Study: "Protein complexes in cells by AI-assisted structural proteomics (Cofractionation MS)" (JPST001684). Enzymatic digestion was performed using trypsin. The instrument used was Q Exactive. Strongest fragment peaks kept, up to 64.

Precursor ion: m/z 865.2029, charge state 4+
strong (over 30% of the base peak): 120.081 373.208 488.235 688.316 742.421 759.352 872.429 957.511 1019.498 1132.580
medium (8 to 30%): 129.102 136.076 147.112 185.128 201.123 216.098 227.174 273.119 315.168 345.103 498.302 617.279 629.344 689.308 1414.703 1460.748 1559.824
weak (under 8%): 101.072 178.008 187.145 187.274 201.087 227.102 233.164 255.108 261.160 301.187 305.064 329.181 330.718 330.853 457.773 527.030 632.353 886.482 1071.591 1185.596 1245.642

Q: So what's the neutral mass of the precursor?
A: Subtract 1.00728 from the m/z and multiply the result by 4: 3456.782 Da.

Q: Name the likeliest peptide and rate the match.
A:
* DRIIMLGSAIDDNVANSIVSQLLFLAAEDPEK [almost certain, 99%]

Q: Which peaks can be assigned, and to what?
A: y7 759.352; y3 373.208; b9 957.511; y9 1019.498; imm F 120.081; y6 688.316; y8 872.429; y10 1132.580; b6 742.421; y4 488.235; b5 629.344; y5 617.279; y1 147.112; b4 498.302; y13 1460.748; internal-SQ 216.098; internal-NSI 315.168; internal-ANS 273.119; b13 1414.703; y1-H2O 129.102; internal-SI 201.123; internal-DDN 345.103; y14 1559.824; internal-AI 185.128; internal-II 227.174; internal-PE 227.102; b8 886.482; internal-SQL 329.181; internal-LF 261.160; internal-LF-CO 233.164; y22-H2O++ 1185.596; b2-NH3 255.108; internal-AE 201.087; imm Q 101.072

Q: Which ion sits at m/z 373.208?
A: Ion y3 is the peak at m/z 373.208: the last 3 residues (PEK), charge 1+.